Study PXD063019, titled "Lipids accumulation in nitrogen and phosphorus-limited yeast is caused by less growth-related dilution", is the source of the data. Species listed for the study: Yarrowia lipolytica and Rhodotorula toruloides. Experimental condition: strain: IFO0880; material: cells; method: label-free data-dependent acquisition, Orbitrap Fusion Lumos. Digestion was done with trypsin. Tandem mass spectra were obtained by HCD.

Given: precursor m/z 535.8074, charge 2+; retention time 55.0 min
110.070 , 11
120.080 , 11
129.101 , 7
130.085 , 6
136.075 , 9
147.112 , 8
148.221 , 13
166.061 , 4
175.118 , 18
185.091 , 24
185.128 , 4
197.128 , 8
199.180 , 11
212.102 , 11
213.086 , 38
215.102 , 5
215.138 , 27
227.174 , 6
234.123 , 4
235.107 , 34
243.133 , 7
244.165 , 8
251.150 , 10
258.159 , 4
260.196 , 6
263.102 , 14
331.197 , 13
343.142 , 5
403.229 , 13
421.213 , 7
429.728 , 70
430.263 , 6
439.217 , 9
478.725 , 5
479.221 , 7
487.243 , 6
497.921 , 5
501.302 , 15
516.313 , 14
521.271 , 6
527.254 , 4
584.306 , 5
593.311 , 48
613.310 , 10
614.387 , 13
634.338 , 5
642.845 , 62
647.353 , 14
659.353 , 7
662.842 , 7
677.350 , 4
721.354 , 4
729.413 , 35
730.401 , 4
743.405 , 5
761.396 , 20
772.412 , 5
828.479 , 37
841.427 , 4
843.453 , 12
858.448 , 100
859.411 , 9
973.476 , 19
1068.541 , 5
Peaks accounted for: 147.112 -> y(1) +K; 244.165 -> y(2) +P; 331.197 -> y(3) +S; 430.263 -> y(4) +V; 501.302 -> y(5) +A; 614.387 -> y(6) +L; 729.413 -> y(7) +D; 828.479 -> y(8) +V; 243.133 -> b(2) +EI; 129.101 -> y(1)-18; 130.085 -> y(1)-17; 439.217 -> b(4)-18; 215.138 -> a(2)
Rank 1: EIVDLAVSPK (confidence 0.99)
PTMs: none
Explained intensity: 20%
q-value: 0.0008
Measured neutral mass: 1069.600 Da
Order taken from the database: E1-I2